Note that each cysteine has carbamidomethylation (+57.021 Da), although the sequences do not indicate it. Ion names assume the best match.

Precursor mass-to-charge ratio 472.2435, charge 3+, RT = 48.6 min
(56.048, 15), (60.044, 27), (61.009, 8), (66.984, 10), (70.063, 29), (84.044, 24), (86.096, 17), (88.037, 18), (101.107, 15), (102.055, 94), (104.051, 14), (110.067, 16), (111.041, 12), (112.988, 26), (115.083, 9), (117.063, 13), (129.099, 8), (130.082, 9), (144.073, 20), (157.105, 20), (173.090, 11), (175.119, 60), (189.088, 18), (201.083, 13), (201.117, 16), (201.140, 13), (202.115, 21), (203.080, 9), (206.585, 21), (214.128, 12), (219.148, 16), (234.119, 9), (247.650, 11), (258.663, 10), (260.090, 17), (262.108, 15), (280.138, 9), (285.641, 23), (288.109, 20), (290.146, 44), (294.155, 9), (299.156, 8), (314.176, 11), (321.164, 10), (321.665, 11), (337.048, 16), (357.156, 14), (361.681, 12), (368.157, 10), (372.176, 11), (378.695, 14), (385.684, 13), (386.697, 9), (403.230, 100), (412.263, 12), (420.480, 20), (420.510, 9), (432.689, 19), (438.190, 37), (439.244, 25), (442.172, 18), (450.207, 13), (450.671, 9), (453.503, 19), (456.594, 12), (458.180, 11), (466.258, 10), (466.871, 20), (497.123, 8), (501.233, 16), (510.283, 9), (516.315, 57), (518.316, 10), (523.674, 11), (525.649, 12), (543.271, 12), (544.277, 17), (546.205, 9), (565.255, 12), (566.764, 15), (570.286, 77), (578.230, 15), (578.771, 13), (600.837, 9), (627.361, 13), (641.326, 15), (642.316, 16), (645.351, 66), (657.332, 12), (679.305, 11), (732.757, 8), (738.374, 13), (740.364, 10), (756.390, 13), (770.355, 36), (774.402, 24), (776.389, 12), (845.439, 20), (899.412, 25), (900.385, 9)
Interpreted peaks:
ion	m/z
y1	175.119
y2	290.146
y3	403.230
y3^2+	202.115
y4	516.315
y4^2+	258.663
y5	645.351
y6	774.402
y7	845.439
b2	214.128
b4	439.244
b5	570.286
b5^2+	285.641
b6	641.326
b6^2+	321.164
b7	770.355
b7^2+	385.684
b8	899.412
b8^2+	450.207
y5-H2O^2+	314.176
y6-H2O	756.390
y6-H2O^2+	378.695
b3-NH3	294.155
int EEI	372.176
immonium P	70.063
immonium E-H2O	84.044
immonium L/I	86.096
immonium E	102.055
immonium M	104.051
Best hit: GRPQMAEEILDR
Confidence: very high
Mods: none
Chemical formula: C58H99N19O20S
Error: +3.7 ppm
Bonds covered: 9 of 11
Source protein: Uncharacterized protein (HFX_1292, I3R444)
Species: Haloferax mediterranei
Measured neutral mass: 1413.709 Da

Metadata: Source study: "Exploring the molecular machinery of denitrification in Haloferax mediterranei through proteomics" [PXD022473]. Species: Haloferax mediterranei ATCC 33500. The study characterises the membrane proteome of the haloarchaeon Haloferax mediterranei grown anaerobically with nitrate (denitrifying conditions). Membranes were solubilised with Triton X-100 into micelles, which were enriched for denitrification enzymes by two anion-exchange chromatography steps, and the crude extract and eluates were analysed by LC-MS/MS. Sample conditions: strain: R-4 (ATCC 33500); material: membrane fraction (detergent micelles); genotype: wild type; treatment: anaerobic with 50 mM nitrate (denitrifying); time: 6 days anaerobic incubation; medium: 20% salt water with 0.5% yeast extract; extract: Triton X-100 solubilised membrane proteins; method: reversed-phase peptide LC, positive ESI QTOF, Auto MS/MS. The protease used was trypsin. MS/MS fragmentation: CID.